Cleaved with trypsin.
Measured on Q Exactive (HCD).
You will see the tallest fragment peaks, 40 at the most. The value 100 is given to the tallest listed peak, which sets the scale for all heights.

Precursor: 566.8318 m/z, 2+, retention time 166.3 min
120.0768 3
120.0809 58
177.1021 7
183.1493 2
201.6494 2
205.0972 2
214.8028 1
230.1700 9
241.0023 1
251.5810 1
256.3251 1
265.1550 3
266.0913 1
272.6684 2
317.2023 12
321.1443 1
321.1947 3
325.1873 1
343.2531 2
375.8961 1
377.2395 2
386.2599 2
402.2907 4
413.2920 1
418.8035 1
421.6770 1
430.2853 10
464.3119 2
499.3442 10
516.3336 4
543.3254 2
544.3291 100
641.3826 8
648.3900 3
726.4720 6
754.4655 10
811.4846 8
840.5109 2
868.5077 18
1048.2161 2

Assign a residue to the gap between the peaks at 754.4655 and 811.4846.
The gap amounts to 57.0191; the matching residue is glycine (G) at residue mass 57.0215.

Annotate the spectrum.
{"y2": 265.1550, "b1": 317.2023, "b2": 430.2853, "b3": 544.3291, "b4": 641.3826, "b5": 754.4655, "b6": 811.4846, "b7": 868.5077, "a2": 402.2907, "a3": 516.3336, "a5": 726.4720, "a7": 840.5109, "int(GF-CO)": 177.1021, "int(GF)": 205.0972, "int(INP)": 325.1873, "immonium F": 120.0809, "intact tag": 230.1700}

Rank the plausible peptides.
(+229.16)-SINPLGGFV
Estimated confidence: confident, 99%

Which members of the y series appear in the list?
y2.